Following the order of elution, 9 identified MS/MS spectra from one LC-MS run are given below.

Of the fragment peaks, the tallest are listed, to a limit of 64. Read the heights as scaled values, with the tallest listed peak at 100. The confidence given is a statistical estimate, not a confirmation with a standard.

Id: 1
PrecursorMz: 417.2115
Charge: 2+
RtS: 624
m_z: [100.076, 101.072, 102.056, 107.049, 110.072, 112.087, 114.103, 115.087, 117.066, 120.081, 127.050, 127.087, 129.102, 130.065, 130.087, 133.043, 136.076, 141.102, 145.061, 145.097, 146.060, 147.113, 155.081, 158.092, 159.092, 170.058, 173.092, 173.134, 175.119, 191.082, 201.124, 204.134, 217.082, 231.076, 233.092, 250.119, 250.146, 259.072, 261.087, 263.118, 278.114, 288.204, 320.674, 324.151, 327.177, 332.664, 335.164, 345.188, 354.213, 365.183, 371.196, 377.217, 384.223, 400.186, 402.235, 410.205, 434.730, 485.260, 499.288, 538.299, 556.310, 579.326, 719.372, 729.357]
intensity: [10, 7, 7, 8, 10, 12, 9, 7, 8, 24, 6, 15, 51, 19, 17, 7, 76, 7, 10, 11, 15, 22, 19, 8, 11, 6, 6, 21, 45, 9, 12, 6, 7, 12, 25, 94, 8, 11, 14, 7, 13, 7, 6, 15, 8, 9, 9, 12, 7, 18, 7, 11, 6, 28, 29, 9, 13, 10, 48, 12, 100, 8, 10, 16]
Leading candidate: NYGPPGTK
Match confidence: 99%
Measured neutral mass: 832.408 Da
Fragment annotation: 127.087 [internal GP-CO], 129.102 [y_1-H2O], 130.087 [y_1-NH3], 136.076 [Imm-Y], 147.113 [y_1], 155.081 [internal GP], 250.119 [a_2], 250.146 [y_5 2+], 261.087 [b_2-NH3], 278.114 [b_2], 384.223 [y_4-H2O], 402.235 [y_4], 499.288 [y_5], 538.299 [y_6-H2O], 556.310 [y_6], 719.372 [y_7]

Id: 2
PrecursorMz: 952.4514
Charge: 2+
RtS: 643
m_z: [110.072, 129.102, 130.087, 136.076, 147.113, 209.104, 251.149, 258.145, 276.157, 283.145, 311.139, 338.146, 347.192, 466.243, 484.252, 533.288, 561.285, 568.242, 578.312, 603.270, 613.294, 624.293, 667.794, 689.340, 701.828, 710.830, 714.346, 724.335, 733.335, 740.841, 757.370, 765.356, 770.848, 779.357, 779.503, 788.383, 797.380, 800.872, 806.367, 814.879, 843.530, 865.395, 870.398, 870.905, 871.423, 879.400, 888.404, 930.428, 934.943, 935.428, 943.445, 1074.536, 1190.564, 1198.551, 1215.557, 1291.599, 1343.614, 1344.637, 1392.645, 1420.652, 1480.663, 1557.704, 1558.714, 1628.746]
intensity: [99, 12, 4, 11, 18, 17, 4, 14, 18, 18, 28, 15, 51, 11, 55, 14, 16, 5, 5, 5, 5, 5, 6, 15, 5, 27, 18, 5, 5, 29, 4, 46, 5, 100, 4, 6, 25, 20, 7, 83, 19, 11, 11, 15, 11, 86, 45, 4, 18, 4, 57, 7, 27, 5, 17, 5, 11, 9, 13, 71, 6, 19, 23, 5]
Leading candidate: YFLHQSREETEHAEK
Match confidence: 99%
Measured neutral mass: 1902.888 Da
Fragment annotation: 110.072 [Imm-H], 129.102 [y_1-H2O], 130.087 [y_1-NH3], 136.076 [Imm-Y], 147.113 [y_1], 209.104 [internal HA], 251.149 [internal LH], 258.145 [y_2-H2O], 276.157 [y_2], 283.145 [a_2], 311.139 [b_2], 338.146 [internal EHA], 347.192 [y_3], 466.243 [y_4-H2O], 484.252 [y_4], 533.288 [a_4], 561.285 [b_4], 613.294 [y_5], 689.340 [b_5], 701.828 [b_11-H2O 2+], 710.830 [b_11 2+], 714.346 [y_6], 740.841 [y_12 2+], 770.848 [b_12-NH3 2+], 779.357 [b_12 2+], 788.383 [y_13-H2O 2+], 797.380 [y_13 2+], 806.367 [b_13-NH3 2+], 814.879 [b_13 2+], 870.398 [b_14-H2O 2+], 870.905 [y_14 2+], 879.400 [b_14 2+], 943.445 [precursor-H2O 2+], 1190.564 [b_9], 1198.551 [y_10-NH3], 1215.557 [y_10], 1291.599 [b_10], 1343.614 [y_11], 1420.652 [b_11], 1480.663 [y_12], 1557.704 [b_12], 1558.714 [b_12 isotope], 1628.746 [b_13]

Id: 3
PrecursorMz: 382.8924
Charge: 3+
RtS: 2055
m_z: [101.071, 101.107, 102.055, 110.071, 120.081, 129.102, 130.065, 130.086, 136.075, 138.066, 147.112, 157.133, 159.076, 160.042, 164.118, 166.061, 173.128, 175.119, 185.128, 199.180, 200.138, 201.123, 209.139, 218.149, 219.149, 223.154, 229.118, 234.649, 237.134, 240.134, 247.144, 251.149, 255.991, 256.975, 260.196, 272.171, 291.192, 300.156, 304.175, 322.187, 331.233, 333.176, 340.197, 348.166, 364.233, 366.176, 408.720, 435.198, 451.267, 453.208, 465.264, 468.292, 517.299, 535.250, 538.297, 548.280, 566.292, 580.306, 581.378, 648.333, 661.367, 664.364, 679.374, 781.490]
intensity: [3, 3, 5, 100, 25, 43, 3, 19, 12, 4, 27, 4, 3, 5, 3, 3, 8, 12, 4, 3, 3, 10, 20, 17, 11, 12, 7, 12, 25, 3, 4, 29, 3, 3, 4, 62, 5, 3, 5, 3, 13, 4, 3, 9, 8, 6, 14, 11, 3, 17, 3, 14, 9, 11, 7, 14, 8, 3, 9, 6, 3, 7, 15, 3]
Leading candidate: HVESILHLAK
Match confidence: 99%
Measured neutral mass: 1145.655 Da
Fragment annotation: 101.107 [Imm-K], 102.055 [Imm-E], 110.071 [Imm-H], 129.102 [y_1-H2O], 130.086 [y_1-NH3], 147.112 [y_1], 157.133 [internal LA-CO], 185.128 [internal LA], 200.138 [y_2-H2O], 201.123 [y_2-NH3], 209.139 [a_2], 218.149 [y_2], 223.154 [internal LH-CO], 229.118 [internal VE], 234.649 [y_4 2+], 237.134 [b_2], 251.149 [internal LH], 291.192 [y_5 2+], 322.187 [internal HLA], 331.233 [y_3], 348.166 [b_3-H2O], 364.233 [internal ILH], 366.176 [b_3], 408.720 [b_7 2+], 435.198 [b_4-H2O], 451.267 [y_4-NH3], 453.208 [b_4], 465.264 [b_8 2+], 468.292 [y_4], 538.297 [a_5], 548.280 [b_5-H2O], 566.292 [b_5], 581.378 [y_5], 661.367 [b_6-H2O], 679.374 [b_6], 781.490 [y_7]

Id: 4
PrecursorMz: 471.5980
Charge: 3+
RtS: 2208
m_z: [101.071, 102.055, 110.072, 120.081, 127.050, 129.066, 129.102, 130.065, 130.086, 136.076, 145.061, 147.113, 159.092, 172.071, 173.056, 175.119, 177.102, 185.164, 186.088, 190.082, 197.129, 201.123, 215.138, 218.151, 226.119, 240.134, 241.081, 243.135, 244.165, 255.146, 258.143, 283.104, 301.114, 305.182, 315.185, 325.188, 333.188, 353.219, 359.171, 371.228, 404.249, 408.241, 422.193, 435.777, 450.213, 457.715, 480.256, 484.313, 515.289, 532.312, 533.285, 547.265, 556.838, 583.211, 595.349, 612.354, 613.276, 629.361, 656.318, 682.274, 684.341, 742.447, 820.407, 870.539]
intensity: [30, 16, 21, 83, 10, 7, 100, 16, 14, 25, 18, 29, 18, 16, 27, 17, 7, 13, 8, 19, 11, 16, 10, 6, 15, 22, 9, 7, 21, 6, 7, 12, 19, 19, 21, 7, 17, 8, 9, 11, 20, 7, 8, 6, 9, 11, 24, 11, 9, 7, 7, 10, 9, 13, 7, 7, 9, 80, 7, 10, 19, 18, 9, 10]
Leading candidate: DGQLEKLPQVSAK
Match confidence: 99%
Measured neutral mass: 1411.772 Da
Fragment annotation: 101.071 [Imm-Q], 102.055 [Imm-E], 129.102 [y_1-H2O], 130.086 [y_1-NH3], 145.061 [a_2], 147.113 [y_1], 173.056 [b_2], 201.123 [y_2-NH3], 218.151 [y_2], 258.143 [y_5-NH3 2+], 283.104 [b_3-H2O], 301.114 [b_3], 305.182 [y_3], 315.185 [y_6 2+], 325.188 [internal PQV], 353.219 [internal LEK-H2O], 371.228 [internal LEK], 404.249 [y_4], 435.777 [y_8 2+], 484.313 [internal LEKL], 515.289 [y_5-NH3], 532.312 [y_5], 556.838 [y_10 2+], 612.354 [y_11-NH3 2+], 629.361 [y_6], 742.447 [y_7], 870.539 [y_8]

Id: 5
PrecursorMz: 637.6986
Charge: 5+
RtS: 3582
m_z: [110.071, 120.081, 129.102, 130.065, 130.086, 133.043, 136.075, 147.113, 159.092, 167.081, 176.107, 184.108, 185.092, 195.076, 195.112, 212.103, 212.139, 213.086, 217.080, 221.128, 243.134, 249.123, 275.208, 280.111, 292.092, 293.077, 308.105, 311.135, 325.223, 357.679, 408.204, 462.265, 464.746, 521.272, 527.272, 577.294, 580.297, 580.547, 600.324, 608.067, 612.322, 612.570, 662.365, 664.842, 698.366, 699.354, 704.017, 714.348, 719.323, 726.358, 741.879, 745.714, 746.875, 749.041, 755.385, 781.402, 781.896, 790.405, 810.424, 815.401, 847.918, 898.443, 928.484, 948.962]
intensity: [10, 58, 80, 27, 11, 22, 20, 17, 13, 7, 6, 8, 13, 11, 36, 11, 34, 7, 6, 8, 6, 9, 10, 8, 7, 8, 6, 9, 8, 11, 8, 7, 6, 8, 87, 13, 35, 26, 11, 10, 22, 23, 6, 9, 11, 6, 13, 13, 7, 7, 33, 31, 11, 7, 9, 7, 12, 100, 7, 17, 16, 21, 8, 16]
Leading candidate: NPDADKGPWC[+57.0215]FTTDPSVRWEYC[+57.0215]NLKK
Match confidence: 90%
Measured neutral mass: 3183.457 Da
Fragment annotation: 120.081 [Imm-F], 129.102 [y_1-H2O], 130.086 [y_1-NH3], 133.043 [Imm-C(cam)], 136.075 [Imm-Y], 147.113 [y_1], 159.092 [Imm-W], 167.081 [internal PS-H2O], 184.108 [a_2], 185.092 [internal PS], 195.076 [b_2-NH3], 212.103 [b_2], 213.086 [internal PD], 217.080 [internal TD], 221.128 [internal FT-CO], 249.123 [internal FT], 275.208 [y_2], 280.111 [internal C[+57.0215]F-CO], 308.105 [internal C[+57.0215]F], 527.272 [y_12 3+], 662.365 [y_5], 698.366 [y_10 2+], 741.879 [y_11 2+], 755.385 [internal PSVRWE], 781.402 [y_12-H2O 2+], 781.896 [y_12-NH3 2+], 790.405 [y_12 2+], 847.918 [y_13 2+], 898.443 [y_14 2+], 948.962 [y_15 2+]

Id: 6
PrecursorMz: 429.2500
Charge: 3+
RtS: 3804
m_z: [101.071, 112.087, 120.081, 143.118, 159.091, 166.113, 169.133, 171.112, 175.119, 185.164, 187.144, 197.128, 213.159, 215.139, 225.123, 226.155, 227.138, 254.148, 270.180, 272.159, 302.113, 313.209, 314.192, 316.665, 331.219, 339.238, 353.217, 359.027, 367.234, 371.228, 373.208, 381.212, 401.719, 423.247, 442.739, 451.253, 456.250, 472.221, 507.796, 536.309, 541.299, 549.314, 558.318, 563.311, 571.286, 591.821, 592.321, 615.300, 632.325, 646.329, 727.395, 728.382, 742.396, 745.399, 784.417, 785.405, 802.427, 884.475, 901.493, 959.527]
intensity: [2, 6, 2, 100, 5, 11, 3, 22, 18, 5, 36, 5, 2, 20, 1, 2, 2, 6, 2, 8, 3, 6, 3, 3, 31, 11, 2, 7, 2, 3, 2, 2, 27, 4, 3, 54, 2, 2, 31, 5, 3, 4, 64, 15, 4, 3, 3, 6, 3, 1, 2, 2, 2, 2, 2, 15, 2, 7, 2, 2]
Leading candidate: GLTLVGLWDRR
Match confidence: 99%
Measured neutral mass: 1284.728 Da
Fragment annotation: 112.087 [Imm-R-NH3], 143.118 [a_2], 159.091 [Imm-W], 166.113 [y_2 2+], 171.112 [b_2], 175.119 [y_1], 185.164 [internal LV-CO], 187.144 [internal LT-CO], 197.128 [internal LT-H2O], 213.159 [internal LV], 215.139 [internal LT], 254.148 [b_3-H2O], 270.180 [internal LVG], 272.159 [b_3], 302.113 [internal WD], 313.209 [y_2-H2O], 314.192 [y_2-NH3], 316.665 [y_4 2+], 331.219 [y_2], 367.234 [b_4-H2O], 371.228 [internal TLVG], 373.208 [y_5 2+], 401.719 [y_6 2+], 423.247 [precursor-H2O 3+], 442.739 [y_7-NH3 2+], 451.253 [y_7 2+], 472.221 [internal GLWD], 507.796 [y_8 2+], 549.314 [y_9-H2O 2+], 558.318 [y_9 2+], 615.300 [y_4-NH3], 632.325 [y_4], 727.395 [y_5-H2O], 728.382 [y_5-NH3], 784.417 [y_6-H2O], 785.405 [y_6-NH3], 802.427 [y_6], 884.475 [y_7-NH3], 901.493 [y_7]

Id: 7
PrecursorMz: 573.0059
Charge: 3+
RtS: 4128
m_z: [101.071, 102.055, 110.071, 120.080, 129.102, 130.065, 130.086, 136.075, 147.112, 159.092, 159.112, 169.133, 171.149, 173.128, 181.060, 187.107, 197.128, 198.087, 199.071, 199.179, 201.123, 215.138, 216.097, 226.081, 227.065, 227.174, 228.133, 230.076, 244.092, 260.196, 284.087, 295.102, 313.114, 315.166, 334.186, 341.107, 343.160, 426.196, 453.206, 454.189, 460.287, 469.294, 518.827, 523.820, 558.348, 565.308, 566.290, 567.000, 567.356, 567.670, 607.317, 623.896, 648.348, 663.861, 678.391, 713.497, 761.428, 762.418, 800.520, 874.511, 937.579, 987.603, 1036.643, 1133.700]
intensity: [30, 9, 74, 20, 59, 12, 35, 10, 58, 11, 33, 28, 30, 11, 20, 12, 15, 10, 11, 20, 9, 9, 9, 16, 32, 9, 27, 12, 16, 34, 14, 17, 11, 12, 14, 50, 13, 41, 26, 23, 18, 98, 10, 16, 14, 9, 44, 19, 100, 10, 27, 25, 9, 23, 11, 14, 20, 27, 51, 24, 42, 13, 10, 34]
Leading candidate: QN[+0.9840]GGLIPVHSLNLLLK
Match confidence: 99%
Measured neutral mass: 1715.996 Da
Fragment annotation: 101.071 [a_1], 110.071 [Imm-H], 129.102 [y_1-H2O], 130.086 [y_1-NH3], 147.112 [y_1], 169.133 [internal PV-CO], 173.128 [internal SL-CO], 197.128 [internal PV], 199.179 [internal LI-CO], 201.123 [internal SL], 216.097 [a_2], 226.081 [b_2-H2O], 227.065 [b_2-NH3], 227.174 [internal LI], 228.133 [internal LN], 230.076 [internal N[+0.9840]GG], 244.092 [b_2], 260.196 [y_2], 284.087 [b_3-NH3], 315.166 [internal SLN], 334.186 [internal PVH], 341.107 [b_4-NH3], 343.160 [internal N[+0.9840]GGL], 453.206 [b_5-H2O], 454.189 [b_5-NH3], 460.287 [y_8-H2O 2+], 469.294 [y_8 2+], 518.827 [y_9 2+], 558.348 [y_10-H2O 2+], 566.290 [b_6-H2O], 567.000 [precursor-H2O 3+], 567.356 [y_10 2+], 607.317 [b_12-H2O 2+], 623.896 [y_11 2+], 648.348 [internal PVHSLN], 663.861 [b_13-H2O 2+], 762.418 [b_8-H2O], 800.520 [y_7], 937.579 [y_8], 1036.643 [y_9], 1133.700 [y_10]

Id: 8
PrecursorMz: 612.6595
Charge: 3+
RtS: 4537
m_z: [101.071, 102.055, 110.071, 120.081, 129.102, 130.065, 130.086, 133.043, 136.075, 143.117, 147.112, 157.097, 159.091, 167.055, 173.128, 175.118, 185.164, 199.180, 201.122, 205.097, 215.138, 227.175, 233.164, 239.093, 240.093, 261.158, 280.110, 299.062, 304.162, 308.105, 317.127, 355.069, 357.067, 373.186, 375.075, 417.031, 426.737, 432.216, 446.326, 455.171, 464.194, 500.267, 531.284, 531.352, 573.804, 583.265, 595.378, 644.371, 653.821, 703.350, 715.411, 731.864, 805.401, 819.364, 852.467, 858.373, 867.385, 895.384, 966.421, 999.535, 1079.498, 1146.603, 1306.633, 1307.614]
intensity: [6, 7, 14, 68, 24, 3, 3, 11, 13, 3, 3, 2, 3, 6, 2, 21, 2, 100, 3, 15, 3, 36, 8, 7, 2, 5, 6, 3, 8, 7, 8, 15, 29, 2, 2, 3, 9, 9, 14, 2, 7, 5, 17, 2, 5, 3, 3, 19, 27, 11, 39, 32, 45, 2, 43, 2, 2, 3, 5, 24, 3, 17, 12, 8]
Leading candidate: LLFGVC[+57.0215]FFHALVQER
Match confidence: 99%
Measured neutral mass: 1834.957 Da
Fragment annotation: 101.071 [Imm-Q], 102.055 [Imm-E], 110.071 [Imm-H], 120.081 [Imm-F], 129.102 [internal GV-CO], 133.043 [Imm-C(cam)], 157.097 [internal GV], 175.118 [y_1], 199.180 [a_2], 205.097 [internal FG], 227.175 [b_2], 233.164 [internal LF-CO], 261.158 [internal LF], 280.110 [internal C[+57.0215]F-CO], 304.162 [y_2], 308.105 [internal C[+57.0215]F], 317.127 [internal GVC[+57.0215]], 426.737 [y_7 2+], 432.216 [y_3], 455.171 [internal C[+57.0215]FF], 464.194 [internal FGVC[+57.0215]], 500.267 [y_8 2+], 531.284 [y_4], 573.804 [y_9 2+], 644.371 [y_5], 653.821 [y_10 2+], 703.350 [y_11 2+], 715.411 [y_6], 731.864 [y_12 2+], 805.401 [y_13 2+], 852.467 [y_7], 999.535 [y_8], 1146.603 [y_9], 1306.633 [y_10]

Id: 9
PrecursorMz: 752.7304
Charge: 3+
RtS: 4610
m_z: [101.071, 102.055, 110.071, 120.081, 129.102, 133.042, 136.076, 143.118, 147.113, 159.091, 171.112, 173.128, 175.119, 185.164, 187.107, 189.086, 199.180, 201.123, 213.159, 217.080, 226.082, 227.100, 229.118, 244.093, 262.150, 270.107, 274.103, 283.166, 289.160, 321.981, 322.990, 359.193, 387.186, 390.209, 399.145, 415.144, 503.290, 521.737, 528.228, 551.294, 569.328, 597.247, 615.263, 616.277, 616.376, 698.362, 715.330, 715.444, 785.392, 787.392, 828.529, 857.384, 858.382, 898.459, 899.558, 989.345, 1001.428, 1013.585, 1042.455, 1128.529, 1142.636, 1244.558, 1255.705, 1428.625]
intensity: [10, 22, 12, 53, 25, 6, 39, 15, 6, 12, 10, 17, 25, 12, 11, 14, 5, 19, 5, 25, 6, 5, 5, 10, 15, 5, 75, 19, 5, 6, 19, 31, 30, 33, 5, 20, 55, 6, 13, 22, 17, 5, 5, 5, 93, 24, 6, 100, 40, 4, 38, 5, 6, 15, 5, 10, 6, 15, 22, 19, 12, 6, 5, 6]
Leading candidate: SEGLPSDDLSIENALVILQSR
Match confidence: 99%
Measured neutral mass: 2255.169 Da
Fragment annotation: 101.071 [Imm-Q], 102.055 [Imm-E], 143.118 [internal GL-CO], 171.112 [internal GL], 173.128 [internal LS-CO], 175.119 [y_1], 185.164 [internal LV-CO], 189.086 [a_2], 201.123 [internal LS], 213.159 [internal LV], 217.080 [b_2], 226.082 [internal EN-H2O], 229.118 [internal DL], 244.093 [internal EN], 262.150 [y_2], 274.103 [b_3], 359.193 [a_4], 387.186 [b_4], 390.209 [y_3], 415.144 [internal PSDD], 503.290 [y_4], 528.228 [internal PSDDL], 615.263 [internal PSDDLS], 616.376 [y_5], 715.444 [y_6], 828.529 [y_7], 899.558 [y_8], 1001.428 [b_10], 1142.636 [y_10], 1428.625 [b_14]

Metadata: Organism(s): Homo sapiens. Part of the Human Proteome Project chromosome-centric effort to find missing proteins in ejaculated human spermatozoa. Sperm proteins were fractionated and analysed by shotgun LC-MS/MS, with candidate missing proteins validated by targeted LC-SRM and antibody-based methods. Conditions of this sample: material: ejaculated spermatozoa. Cleaved with trypsin. Fragmented using HCD.